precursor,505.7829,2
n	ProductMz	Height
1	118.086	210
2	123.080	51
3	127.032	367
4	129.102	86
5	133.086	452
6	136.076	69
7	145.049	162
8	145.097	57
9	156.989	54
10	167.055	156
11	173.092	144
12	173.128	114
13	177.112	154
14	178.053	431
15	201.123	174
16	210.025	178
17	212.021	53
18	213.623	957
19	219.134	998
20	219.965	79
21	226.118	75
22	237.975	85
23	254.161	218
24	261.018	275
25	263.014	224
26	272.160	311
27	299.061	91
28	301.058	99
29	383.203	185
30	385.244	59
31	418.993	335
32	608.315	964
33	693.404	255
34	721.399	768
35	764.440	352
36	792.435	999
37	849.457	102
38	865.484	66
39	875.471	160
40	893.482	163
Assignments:
y1	118.086
internal AT-CO	145.097
internal AT	173.092
y2-H2O	201.123
y2	219.134
internal PQ	226.118
b2	254.161
y3-H2O	272.160
b3	383.203
y4-H2O	385.244
b5	608.315
a6	693.404
b6	721.399
a7	764.440
b7	792.435
a8	865.484
b8-H2O	875.471
b8	893.482
Peptide candidates:
  RPEPQLATV (0.99)
Monoisotopic mass: 1009.5556 Da
Error: -4.3 ppm
Explained intensity: 57%
Bonds covered: 6 of 8
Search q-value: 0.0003
Protein's organism: Synechocystis sp.
Residues the ladder does not order: R1-P2, P4-Q5

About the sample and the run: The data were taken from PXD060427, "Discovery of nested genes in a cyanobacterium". The sample was obtained from Synechocystis sp. PCC 6803. Experimental condition: strain: PCC 6803 wild type; material: cells; genotype: wild type carrying rhamnose-inducible FLAG-tagged protein plasmid; medium: CD medium, high-density cultivation; time: 24 h after rhamnose induction; extract: anti-FLAG co-immunoprecipitation eluate. The protease here was trypsin. Instrument | Q Exactive HF. Where isotope peaks gave a fragment's charge, it was converted to its singly charged m/z.